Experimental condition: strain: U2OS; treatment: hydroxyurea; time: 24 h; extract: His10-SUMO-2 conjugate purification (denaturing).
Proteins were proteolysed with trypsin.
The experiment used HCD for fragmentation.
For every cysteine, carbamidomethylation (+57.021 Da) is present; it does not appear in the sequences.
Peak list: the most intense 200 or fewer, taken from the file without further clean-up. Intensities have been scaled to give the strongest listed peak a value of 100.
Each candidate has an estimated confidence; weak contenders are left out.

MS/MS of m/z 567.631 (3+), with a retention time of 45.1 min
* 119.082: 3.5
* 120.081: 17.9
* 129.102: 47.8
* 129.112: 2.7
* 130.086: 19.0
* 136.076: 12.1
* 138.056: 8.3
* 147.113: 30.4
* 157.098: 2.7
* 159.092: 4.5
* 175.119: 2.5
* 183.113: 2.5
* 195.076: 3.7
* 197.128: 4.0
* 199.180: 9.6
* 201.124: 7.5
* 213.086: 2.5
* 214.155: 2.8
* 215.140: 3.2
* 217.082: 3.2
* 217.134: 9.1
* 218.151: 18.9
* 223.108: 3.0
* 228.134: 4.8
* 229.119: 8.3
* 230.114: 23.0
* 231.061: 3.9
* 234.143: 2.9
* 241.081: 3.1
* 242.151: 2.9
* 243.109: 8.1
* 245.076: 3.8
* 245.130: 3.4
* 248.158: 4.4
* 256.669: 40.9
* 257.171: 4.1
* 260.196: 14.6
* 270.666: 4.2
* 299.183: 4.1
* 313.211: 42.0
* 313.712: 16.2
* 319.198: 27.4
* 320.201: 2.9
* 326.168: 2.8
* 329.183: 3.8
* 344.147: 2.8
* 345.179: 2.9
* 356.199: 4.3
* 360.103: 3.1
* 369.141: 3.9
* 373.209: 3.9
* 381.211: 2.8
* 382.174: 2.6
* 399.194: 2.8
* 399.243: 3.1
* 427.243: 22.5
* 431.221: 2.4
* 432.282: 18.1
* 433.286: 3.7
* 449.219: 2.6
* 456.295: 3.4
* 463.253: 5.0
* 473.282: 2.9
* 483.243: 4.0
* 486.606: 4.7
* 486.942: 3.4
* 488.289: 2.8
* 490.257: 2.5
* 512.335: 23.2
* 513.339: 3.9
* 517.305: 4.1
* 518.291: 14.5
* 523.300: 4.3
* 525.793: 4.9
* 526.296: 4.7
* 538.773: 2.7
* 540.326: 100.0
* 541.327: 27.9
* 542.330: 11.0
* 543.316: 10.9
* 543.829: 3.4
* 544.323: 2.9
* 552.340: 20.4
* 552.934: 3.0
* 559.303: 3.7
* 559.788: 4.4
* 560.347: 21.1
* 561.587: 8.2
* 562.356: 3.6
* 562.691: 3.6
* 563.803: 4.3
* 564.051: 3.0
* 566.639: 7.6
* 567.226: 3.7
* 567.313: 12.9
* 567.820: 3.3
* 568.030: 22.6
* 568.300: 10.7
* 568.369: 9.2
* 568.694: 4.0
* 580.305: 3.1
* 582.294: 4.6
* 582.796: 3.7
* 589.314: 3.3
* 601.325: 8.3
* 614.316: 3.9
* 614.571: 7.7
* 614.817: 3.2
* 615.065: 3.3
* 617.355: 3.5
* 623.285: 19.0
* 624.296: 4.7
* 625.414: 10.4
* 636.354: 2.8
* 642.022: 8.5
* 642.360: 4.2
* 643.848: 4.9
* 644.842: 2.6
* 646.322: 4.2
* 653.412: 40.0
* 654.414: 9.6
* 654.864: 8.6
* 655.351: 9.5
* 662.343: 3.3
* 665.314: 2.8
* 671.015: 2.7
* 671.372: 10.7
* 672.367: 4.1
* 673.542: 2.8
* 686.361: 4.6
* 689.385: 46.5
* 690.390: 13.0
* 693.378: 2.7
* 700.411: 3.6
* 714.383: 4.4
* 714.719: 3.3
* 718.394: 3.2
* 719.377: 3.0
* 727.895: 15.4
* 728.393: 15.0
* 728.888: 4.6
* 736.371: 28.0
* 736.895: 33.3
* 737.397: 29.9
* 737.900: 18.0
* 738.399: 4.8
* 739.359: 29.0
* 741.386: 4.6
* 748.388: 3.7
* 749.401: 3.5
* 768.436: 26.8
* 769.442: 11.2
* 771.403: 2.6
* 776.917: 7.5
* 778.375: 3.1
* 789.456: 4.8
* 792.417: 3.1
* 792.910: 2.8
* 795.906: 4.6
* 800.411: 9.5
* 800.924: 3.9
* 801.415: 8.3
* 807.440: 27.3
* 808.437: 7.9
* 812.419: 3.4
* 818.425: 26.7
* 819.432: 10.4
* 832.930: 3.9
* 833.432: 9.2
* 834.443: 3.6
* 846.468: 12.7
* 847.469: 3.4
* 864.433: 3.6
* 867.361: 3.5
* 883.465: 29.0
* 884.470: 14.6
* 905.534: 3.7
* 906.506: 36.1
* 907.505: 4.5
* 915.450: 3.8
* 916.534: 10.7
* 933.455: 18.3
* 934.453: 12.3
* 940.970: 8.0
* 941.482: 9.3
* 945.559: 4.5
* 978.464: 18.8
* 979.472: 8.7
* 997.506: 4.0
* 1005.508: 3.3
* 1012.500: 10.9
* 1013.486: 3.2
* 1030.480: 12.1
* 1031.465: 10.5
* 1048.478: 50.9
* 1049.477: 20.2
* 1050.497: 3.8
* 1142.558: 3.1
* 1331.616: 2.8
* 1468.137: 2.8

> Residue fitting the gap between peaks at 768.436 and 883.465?
Taking the difference yields 115.029, in agreement with aspartate (D), residue mass 115.027.

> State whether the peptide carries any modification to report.
Nope.

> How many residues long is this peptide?
Peptide length = 15 residues.

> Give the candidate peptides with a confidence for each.
AARQLLDDEEQLTAK 0.99

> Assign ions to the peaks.
129.102 -> y1-H2O+; 130.086 -> y1-NH3+; 147.113 -> y1+; 197.128 -> int(LT-H2O); 201.124 -> y2-NH3+; 214.155 -> int(QL-CO); 215.140 -> int(LT); 217.082 -> int(DE-CO); 218.151 -> y2+; 229.119 -> int(LD); 231.061 -> int(DD); 242.151 -> int(QL); 245.076 -> int(DE); 270.666 -> b5++; 299.183 -> b3+; 319.198 -> y3+; 320.201 -> y3+ M+1; 344.147 -> int(LDD); 360.103 -> int(DDE); 427.243 -> b4+; 432.282 -> y4+; 433.286 -> y4+ M+1; 523.300 -> b5-NH3+; 540.326 -> b5+; 541.327 -> b5+ M+1; 542.330 -> b5+ M+2; 543.316 -> y5-NH3+; 544.323 -> y5-NH3+ M+1; 560.347 -> y5+; 625.414 -> a6+; 653.412 -> b6+; 654.414 -> b6+ M+1; 671.372 -> y6-H2O+; 689.385 -> y6+; 690.390 -> y6+ M+1; 768.436 -> b7+; 769.442 -> b7+ M+1; 771.403 -> y13-NH3++; 800.411 -> y7-H2O+; 801.415 -> y7-H2O+ M+1; 818.425 -> y7+; 819.432 -> y7+ M+1; 883.465 -> b8+; 884.470 -> b8+ M+1; 915.450 -> y8-H2O+; 933.455 -> y8+; 934.453 -> y8+ M+1; 1012.500 -> b9+; 1030.480 -> y9-H2O+; 1031.465 -> y9-NH3+; 1048.478 -> y9+; 1049.477 -> y9+ M+1

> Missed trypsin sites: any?
1, namely after R3.

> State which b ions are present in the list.
b3, b4, b5, b6, b7, b8 and b9.

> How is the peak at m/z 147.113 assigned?
The signal at m/z 147.113 corresponds to y1+, namely the last residue (K), charge 1+.

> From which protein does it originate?
Extended synaptotagmin-1 (ESYT1, Q9BSJ8), residues 104 to 118.